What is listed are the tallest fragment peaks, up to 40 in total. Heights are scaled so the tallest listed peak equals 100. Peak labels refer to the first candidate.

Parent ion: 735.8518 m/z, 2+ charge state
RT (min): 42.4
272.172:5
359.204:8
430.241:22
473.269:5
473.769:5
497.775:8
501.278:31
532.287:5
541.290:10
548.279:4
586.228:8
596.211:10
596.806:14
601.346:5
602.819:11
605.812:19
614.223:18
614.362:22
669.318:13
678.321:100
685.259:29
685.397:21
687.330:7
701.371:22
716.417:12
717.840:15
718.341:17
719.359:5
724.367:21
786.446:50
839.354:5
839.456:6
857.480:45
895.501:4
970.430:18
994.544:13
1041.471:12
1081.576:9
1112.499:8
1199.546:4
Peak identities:
* 272.172 = y2
* 359.204 = y3
* 430.241 = y4
* 501.278 = y5
* 614.362 = y6
* 685.397 = y7
* 786.446 = y8
* 857.480 = y9
* 994.544 = y10
* 497.775 = y10++
* 1081.576 = y11
* 541.290 = y11++
* 605.812 = y12++
* 614.223 = b5
* 685.259 = b6
* 970.430 = b9
* 1041.471 = b10
* 1112.499 = b11
* 1199.546 = b12
* 678.321 = b13++
* 532.287 = y11-H2O++
* 596.806 = y12-H2O++
* 596.211 = b5-H2O
* 669.318 = b13-H2O++
* 586.228 = a5
Top candidate: MEESHATALAASRP [99%]
PTMs: none | Formula: C60H99N19O22S | Theoretical neutral mass: 1469.6933 Da | Share of listed intensity explained: 78% | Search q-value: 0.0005 | Residues the ladder does not order: M1-E2

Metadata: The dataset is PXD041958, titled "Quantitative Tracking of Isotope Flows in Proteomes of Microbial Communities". Experimental condition: organism: acid mine drainage microbial community; material: biofilm; time: time point 0; setting: laboratory bioreactor, 40 °C, aerobic. The protein sample was treated with trypsin for digestion. Instrument: LTQ Orbitrap Velos (fragmentation by CID).